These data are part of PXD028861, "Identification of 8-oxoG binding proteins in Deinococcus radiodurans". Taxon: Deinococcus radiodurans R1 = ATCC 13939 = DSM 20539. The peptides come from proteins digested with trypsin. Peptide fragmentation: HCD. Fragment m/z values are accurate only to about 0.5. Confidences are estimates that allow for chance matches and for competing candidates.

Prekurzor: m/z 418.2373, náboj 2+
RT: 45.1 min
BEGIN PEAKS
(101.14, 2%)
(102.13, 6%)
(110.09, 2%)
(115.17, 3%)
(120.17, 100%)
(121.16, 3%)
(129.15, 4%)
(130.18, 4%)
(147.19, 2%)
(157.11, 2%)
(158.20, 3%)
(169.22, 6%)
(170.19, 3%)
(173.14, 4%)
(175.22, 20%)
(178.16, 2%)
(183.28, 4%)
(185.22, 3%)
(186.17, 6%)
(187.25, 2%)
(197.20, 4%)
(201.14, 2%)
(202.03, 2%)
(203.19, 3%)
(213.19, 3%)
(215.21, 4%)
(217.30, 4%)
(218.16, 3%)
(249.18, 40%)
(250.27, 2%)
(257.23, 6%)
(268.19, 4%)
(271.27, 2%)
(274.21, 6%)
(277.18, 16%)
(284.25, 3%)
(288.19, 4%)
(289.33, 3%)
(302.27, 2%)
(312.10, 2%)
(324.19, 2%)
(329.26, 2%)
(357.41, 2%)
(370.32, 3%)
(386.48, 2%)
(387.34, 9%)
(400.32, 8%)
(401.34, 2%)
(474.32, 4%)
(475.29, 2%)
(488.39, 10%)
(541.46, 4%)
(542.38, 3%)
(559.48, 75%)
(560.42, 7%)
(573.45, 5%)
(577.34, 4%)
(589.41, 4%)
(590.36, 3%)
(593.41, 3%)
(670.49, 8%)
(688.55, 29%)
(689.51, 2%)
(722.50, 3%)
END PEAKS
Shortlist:
1. FEATLVR, firm, 99%
Modified residues: none
Elemental formula: C38H62N10O11
Theoretical neutral mass: 834.4600 Da
Protein: DNA gyrase subunit A (gyrA, Q9RT53)
Order taken from the database: none
Assignments:
158.20 y1-NH3
175.22 y1
249.18 a2
257.23 y2-NH3
274.21 y2
277.18 b2
370.32 y3-NH3
387.34 y3
488.39 y4
541.46 y5-H2O
559.48 y5
560.42 y5 isotope
670.49 y6-H2O
688.55 y6
689.51 y6 isotope